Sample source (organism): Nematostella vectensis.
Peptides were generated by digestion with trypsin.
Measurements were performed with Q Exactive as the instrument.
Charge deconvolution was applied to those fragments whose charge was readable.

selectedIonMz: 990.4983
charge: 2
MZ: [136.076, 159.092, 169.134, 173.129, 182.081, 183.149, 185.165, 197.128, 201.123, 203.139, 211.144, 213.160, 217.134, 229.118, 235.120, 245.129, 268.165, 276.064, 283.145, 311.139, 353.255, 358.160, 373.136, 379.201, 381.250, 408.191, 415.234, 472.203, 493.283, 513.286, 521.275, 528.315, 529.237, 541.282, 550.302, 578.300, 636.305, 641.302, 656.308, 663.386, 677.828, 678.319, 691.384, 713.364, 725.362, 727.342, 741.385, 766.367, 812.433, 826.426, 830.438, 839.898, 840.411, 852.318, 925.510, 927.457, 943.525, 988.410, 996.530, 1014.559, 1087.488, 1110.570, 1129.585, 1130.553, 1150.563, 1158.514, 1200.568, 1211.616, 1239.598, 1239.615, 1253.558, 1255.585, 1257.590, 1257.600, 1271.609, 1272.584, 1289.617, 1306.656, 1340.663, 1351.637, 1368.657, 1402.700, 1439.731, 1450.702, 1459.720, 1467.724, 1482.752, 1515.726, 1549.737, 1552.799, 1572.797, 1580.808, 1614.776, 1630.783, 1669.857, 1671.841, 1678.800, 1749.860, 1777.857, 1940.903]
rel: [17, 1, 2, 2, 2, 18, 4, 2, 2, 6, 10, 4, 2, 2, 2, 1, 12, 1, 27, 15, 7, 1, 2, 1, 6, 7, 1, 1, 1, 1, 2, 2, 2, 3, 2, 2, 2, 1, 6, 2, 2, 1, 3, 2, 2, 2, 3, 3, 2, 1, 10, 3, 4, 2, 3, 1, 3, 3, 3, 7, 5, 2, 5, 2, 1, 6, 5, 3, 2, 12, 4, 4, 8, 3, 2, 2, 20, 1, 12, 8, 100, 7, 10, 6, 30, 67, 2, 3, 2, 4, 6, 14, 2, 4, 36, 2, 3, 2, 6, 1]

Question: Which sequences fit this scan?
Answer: FYPLGLC(cam)DAIRNEEVLA (confident)

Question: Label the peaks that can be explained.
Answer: 1669.857 = y15; 1459.720 = y13; 283.145 = a2; 1289.617 = y11; 136.076 = Imm-Y; 311.139 = b2; 268.165 = int(PLG); 830.438 = y7; 1014.559 = y9; 1402.700 = y12; 408.191 = b3; 203.139 = y2; 1572.797 = y14; 656.308 = int(PLGLC(cam)D); 381.250 = int(PLGL); 1777.857 = b15; 1129.585 = y10; 943.525 = y8; 691.384 = b6; 839.898 = b14^2; 1678.800 = b14; 925.510 = y8-18; 766.367 = b13-18^2; 541.282 = int(PLGLC(cam)); 812.433 = y7-18; 578.300 = b5; 550.302 = a5; 1749.860 = a15; 529.237 = int(RNEE); 1549.737 = b13; 521.275 = b4; 1272.584 = y11-17; 1271.609 = y11-18; 636.305 = y11-18^2; 663.386 = a6; 373.136 = int(NEE); 358.160 = int(EEV); 1306.656 = b11; 826.426 = y15-18^2; 472.203 = int(NEEV); 1150.563 = b10; 493.283 = a4

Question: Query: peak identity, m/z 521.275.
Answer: Ion: b4. m/z: 521.275. Corresponds to the first 4 residues (FYPL), charge 1+.

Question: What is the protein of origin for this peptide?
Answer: Uncharacterized protein (NEMVEDRAFT_v1g208016, A7S7J3), residues 185 to 201 (shared; other genes: 5).

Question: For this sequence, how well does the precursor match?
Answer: Error -0.1 ppm vs. calculated m/z 990.4984.

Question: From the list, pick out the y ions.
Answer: y2, y7, y8, y9, y10, y11, y12, y13, y14 and y15.